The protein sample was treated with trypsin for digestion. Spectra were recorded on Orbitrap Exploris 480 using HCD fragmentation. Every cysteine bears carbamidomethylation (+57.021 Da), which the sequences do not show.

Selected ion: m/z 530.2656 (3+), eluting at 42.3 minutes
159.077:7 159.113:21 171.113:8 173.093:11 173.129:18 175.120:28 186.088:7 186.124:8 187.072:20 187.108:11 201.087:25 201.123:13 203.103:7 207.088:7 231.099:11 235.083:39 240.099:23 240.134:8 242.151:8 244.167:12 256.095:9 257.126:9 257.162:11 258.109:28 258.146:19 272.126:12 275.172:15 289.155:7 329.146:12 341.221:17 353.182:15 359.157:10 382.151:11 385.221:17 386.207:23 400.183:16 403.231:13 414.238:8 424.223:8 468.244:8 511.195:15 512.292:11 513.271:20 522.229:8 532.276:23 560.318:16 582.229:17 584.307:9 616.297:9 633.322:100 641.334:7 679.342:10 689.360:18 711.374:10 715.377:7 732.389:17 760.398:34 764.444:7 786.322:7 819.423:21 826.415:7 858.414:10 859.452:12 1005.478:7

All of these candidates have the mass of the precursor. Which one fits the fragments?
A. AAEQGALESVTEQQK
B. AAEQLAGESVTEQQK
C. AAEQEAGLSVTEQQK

Pick B, AAEQLAGESVTEQQK. The counts of b and y ions that match are 9 for A, 12 for B and 8 for C.

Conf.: 99%
Fragment ions:
  240.099 int(AGE-18)
  242.151 int(LAG)
  257.162 y2-18
  258.109 int(AGE)
  258.146 y2-17
  272.126 b3
  275.172 y2
  329.146 int(AEQ)
  359.157 int(TEQ)
  385.221 y3-18
  386.207 y3-17
  400.183 b4
  403.231 y3
  513.271 b5
  532.276 y4
  584.307 b6
  616.297 y5-17
  633.322 y5
  641.334 b7
  732.389 y6
  819.423 y7
  1005.478 y9